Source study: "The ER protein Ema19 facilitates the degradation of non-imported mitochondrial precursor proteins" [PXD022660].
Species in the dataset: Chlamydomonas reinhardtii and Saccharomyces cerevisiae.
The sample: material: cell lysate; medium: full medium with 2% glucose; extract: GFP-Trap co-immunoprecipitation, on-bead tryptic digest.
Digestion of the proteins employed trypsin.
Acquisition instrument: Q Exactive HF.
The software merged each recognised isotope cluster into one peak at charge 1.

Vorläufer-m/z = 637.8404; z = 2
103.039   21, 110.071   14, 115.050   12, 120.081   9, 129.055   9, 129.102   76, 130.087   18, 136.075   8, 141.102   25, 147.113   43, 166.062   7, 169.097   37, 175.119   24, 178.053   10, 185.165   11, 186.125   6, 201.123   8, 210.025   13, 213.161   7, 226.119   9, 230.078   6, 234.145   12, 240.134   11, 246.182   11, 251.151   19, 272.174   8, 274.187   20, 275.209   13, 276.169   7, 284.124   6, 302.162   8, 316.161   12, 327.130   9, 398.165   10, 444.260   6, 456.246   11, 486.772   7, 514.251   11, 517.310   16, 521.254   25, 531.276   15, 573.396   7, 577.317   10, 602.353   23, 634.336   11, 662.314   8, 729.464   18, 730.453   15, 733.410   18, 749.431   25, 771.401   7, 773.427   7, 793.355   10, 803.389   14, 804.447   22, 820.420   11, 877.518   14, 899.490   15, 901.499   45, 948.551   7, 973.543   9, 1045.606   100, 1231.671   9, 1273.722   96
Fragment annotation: {"y1+": 147.113, "y2+": 275.209, "y5+": 602.353, "y6+": 730.453, "y7+": 877.518, "y8+": 948.551, "y9+": 1045.606, "b1+": 115.050, "b2+": 230.078, "b3+": 327.130, "b4+": 398.165, "y1-H2O+": 129.102, "y1-NH3+": 130.087, "internal-DPA": 284.124, "internal-PAFK": 444.260, "internal-KPTE": 456.246, "immonium F": 120.081}
Top candidate: (+43.01)-ADPAFKPTEKK [very likely, 85%]
Mods: carbamylation on the N-terminus; Molecular formula: C57H91N15O18; Precursor mass error: -0.3 ppm; Backbone bonds with an ion: 8 of 10; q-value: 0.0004; Protein: Large ribosomal subunit protein uL18 (RPL5, P26321); Organism: Saccharomyces cerevisiae